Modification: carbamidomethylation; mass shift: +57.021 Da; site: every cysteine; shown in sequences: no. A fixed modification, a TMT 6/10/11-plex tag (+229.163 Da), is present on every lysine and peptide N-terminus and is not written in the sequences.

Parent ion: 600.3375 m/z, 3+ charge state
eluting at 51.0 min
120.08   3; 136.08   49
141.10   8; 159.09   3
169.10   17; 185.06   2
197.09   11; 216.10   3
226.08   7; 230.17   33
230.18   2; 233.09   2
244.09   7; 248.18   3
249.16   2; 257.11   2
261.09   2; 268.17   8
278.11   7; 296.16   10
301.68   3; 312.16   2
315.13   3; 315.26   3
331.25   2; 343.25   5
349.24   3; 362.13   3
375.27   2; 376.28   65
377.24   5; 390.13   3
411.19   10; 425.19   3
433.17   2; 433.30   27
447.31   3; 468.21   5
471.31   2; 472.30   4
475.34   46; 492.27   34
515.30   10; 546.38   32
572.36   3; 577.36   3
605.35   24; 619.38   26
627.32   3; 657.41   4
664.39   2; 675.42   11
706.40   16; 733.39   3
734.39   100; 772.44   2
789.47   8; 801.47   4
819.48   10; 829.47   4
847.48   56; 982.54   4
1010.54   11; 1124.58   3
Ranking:
1. FDLELYNEAVK | 99%
Modifications: only the fixed ones | Elemental formula: C78[13C]8H133N15[15N]2O24 | Precursor mass error: -0.7 ppm | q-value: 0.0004 | Residues whose order the peaks leave open: none
Peaks accounted for:
m/z 120.08: immonium F
m/z 136.08: immonium Y
m/z 216.10: internal NE-CO
m/z 226.08: internal NE-H2O
m/z 230.17: cleaved tag
m/z 244.09: internal NE
m/z 278.11: internal YN
m/z 315.13: internal NEA
m/z 349.24: a1
m/z 376.28: y1
m/z 377.24: b1
m/z 475.34: y2
m/z 492.27: b2
m/z 546.38: y3
m/z 577.36: a3
m/z 605.35: b3
m/z 657.41: y4-H2O
m/z 675.42: y4
m/z 706.40: a4
m/z 734.39: b4
m/z 772.44: y5-NH3
m/z 789.47: y5
m/z 819.48: a5
m/z 829.47: b5-H2O
m/z 847.48: b5
m/z 982.54: a6
m/z 1010.54: b6
m/z 1124.58: b7

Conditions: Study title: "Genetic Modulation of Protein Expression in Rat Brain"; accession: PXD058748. The sample was obtained from Rattus norvegicus. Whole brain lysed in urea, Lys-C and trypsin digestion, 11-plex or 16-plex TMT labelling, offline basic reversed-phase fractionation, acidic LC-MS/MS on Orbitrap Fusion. Experimental condition: material: whole brain. Peptides were produced with trypsin as the protease. Fragmentation was carried out by HCD, with Orbitrap Fusion as the instrument.